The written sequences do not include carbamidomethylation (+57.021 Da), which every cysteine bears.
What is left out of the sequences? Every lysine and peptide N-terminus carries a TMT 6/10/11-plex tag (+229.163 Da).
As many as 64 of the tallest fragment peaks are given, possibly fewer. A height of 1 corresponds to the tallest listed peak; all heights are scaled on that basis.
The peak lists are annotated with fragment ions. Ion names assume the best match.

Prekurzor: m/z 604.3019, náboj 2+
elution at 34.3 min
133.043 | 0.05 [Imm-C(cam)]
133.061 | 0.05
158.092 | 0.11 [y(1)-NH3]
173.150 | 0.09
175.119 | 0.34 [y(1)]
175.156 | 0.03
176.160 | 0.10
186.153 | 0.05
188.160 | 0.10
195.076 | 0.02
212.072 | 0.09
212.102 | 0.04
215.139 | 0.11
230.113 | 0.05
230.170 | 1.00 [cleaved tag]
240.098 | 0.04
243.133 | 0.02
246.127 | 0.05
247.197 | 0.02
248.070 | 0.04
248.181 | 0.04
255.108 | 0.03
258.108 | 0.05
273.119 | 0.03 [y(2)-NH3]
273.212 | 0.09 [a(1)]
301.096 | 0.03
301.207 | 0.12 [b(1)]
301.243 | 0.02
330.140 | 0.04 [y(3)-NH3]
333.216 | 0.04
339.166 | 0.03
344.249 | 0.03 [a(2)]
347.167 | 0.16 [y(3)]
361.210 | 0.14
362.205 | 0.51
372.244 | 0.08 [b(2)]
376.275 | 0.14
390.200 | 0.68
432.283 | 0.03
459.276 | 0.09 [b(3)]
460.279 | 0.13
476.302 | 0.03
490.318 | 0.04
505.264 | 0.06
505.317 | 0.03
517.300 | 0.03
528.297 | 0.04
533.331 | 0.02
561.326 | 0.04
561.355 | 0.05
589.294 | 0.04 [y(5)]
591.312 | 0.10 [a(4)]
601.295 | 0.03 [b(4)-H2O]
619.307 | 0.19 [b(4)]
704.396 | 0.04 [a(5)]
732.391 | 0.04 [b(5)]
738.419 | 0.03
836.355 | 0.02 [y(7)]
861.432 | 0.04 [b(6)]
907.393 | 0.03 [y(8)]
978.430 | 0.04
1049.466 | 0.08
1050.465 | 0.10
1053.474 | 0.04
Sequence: AASCLEGDR
Certainty: 99%
Mods: only the fixed ones; Precursor mass error: +2.2 ppm; Matched intensity: 44%; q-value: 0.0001; Order not shown by the fragments: G7-D8

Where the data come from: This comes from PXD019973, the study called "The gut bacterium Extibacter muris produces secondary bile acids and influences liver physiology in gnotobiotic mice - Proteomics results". The sample was sourced from Mus musculus. Protein cleavage by trypsin. Mass spectrometer used: Q Exactive HF.